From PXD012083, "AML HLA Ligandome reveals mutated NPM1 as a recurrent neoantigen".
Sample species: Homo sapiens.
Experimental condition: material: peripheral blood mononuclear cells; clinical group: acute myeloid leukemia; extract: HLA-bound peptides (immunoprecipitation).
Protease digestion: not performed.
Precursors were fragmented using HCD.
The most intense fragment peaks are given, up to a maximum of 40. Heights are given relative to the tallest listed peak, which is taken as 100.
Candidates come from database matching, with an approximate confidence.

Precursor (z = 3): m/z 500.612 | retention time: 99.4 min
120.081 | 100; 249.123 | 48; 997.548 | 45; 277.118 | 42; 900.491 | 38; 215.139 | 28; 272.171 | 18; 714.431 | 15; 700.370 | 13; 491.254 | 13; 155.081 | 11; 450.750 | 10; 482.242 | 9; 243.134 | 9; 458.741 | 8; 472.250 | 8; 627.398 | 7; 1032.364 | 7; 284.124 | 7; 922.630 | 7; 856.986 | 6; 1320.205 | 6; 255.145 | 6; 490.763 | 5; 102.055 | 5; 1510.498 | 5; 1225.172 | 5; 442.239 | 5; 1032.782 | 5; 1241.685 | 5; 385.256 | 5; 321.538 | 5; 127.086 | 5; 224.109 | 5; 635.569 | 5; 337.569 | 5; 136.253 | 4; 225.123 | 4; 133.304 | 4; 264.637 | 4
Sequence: FELLPGESNKIPR, secure
Modified residues: none; Formula: C68H110N18O20; Theoretical neutral mass: 1498.8144 Da; Cleavages seen: 7 of 12; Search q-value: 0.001; Protein: Serglycin (SRGN, P10124); Residues: 57-69; Precursor neutral mass: 1498.814 Da
Fragment matches: 120.081 -> imm F, 249.123 -> a2, 997.548 -> y9, 277.118 -> b2, 900.491 -> y8, 215.139 -> internal-EL-CO, 272.171 -> y2, 714.431 -> y6, 155.081 -> internal-PG, 450.750 -> y8++, 243.134 -> internal-EL, 627.398 -> y5, 284.124 -> internal-PGE, 255.145 -> y2-NH3, 490.763 -> y9-NH3++, 102.055 -> imm E, 442.239 -> y8-NH3++, 385.256 -> y3, 127.086 -> internal-PG-CO, 225.123 -> internal-EL-H2O